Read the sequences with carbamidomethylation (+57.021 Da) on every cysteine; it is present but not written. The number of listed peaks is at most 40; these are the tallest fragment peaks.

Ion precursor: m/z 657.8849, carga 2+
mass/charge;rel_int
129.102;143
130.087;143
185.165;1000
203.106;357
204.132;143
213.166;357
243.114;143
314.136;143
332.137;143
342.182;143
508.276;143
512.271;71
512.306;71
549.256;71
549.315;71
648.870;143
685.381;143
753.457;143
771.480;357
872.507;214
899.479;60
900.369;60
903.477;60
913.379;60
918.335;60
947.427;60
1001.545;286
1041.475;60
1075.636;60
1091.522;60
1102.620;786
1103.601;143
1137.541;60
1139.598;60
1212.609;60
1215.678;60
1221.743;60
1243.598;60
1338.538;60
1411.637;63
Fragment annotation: 204.132: y2; 771.480: y8; 872.507: y9; 1001.545: y10; 1102.620: y11; 1215.678: y12; 899.479: b9; 129.102: y1-H2O; 130.087: y1-NH3; 185.165: a2; 648.870: precursor-H2O^2
Best hit: VITETLGGQVLGK
Conf.: near certain
Mods: none; Chemical formula: C58H103N15O19; Calculated mass: 1313.7555 Da; Mass error: -0.2 ppm; Taxon: Cicer arietinum; Neutral mass: 1313.755 Da; Order not fixed by the main ion series: L6-Q9, V10-L11, G12-K13

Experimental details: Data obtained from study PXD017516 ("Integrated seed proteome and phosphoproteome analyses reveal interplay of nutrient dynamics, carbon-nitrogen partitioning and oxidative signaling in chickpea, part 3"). Taxon: Cicer arietinum. Phenol extraction with methanolic ammonium acetate precipitation, TFE-based in-solution trypsin digestion, TiO2 phosphopeptide enrichment; LC-MS/MS on TripleTOF 6600. Conditions of this sample: material: seed; extract: TiO2 phosphopeptide enrichment. Cleaved with trypsin. MS instrument: TripleTOF 6600.